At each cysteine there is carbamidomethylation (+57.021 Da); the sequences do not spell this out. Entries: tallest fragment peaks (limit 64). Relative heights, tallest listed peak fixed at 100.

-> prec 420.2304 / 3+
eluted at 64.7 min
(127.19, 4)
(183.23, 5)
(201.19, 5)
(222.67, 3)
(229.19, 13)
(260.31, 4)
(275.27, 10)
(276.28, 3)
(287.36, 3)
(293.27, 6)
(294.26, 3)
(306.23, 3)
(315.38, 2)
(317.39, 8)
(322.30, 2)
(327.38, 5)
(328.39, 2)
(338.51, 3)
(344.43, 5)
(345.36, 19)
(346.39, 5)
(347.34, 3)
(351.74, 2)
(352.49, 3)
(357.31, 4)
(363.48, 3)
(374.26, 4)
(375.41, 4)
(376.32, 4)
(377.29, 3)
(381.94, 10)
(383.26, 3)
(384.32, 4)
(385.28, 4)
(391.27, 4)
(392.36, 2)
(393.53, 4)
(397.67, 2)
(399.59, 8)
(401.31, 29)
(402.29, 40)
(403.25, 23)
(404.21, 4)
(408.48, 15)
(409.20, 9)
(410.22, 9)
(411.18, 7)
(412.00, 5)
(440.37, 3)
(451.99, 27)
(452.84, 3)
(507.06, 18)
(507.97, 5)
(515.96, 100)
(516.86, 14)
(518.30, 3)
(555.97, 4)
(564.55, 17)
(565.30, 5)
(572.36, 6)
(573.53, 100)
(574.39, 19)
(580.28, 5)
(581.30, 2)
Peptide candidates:
* EVSQKIGDNLR	0.99
Molecular formula: C52H91N17O19
Bonds covered: 4 of 10
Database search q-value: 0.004
Protein match: Apolipoprotein A-IV (APOA4, P06727)
Position in protein: 119-129
Organism: Homo sapiens
Precursor neutral mass: 1257.669 Da
Residues whose order the peaks leave open: E1-V2, S3-Q4, I6-D8, N9-R11
Peak labels:
(127.19, 4) <unknown>
(183.23, 5) <unknown>
(201.19, 5) <a2>
(222.67, 3) <unknown>
(229.19, 13) <b2>
(260.31, 4) <unknown>
(275.27, 10) <unknown>
(276.28, 3) <unknown>
(287.36, 3) <unknown>
(293.27, 6) <unknown>
(294.26, 3) <unknown>
(306.23, 3) <unknown>
(315.38, 2) <unknown>
(317.39, 8) <unknown>
(322.30, 2) <unknown>
(327.38, 5) <unknown>
(328.39, 2) <unknown>
(338.51, 3) <unknown>
(344.43, 5) <unknown>
(345.36, 19) <unknown>
(346.39, 5) <unknown>
(347.34, 3) <unknown>
(351.74, 2) <unknown>
(352.49, 3) <unknown>
(357.31, 4) <unknown>
(363.48, 3) <unknown>
(374.26, 4) <unknown>
(375.41, 4) <unknown>
(376.32, 4) <unknown>
(377.29, 3) <unknown>
(381.94, 10) <unknown>
(383.26, 3) <unknown>
(384.32, 4) <unknown>
(385.28, 4) <unknown>
(391.27, 4) <unknown>
(392.36, 2) <unknown>
(393.53, 4) <unknown>
(397.67, 2) <unknown>
(399.59, 8) <unknown>
(401.31, 29) <unknown>
(402.29, 40) <y3>
(403.25, 23) <unknown>
(404.21, 4) <unknown>
(408.48, 15) <y7++>
(409.20, 9) <unknown>
(410.22, 9) <unknown>
(411.18, 7) <unknown>
(412.00, 5) <unknown>
(440.37, 3) <unknown>
(451.99, 27) <unknown>
(452.84, 3) <unknown>
(507.06, 18) <y9-H2O++>
(507.97, 5) <unknown>
(515.96, 100) <y9++>
(516.86, 14) <unknown>
(518.30, 3) <unknown>
(555.97, 4) <unknown>
(564.55, 17) <unknown>
(565.30, 5) <unknown>
(572.36, 6) <b5>
(573.53, 100) <unknown>
(574.39, 19) <unknown>
(580.28, 5) <unknown>
(581.30, 2) <unknown>

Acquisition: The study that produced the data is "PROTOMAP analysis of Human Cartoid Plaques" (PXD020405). The biological source of the sample is Homo sapiens. Sample conditions: material: carotid atherosclerotic plaque tissue; clinical group: carotid atherosclerosis; method: SDS-PAGE in-gel tryptic digest, label-free LC-MS/MS; fraction: gel band 20. Proteolysis: trypsin. Fragment ions were generated by CID. The fragment scans are low resolution (about ±0.5 m/z).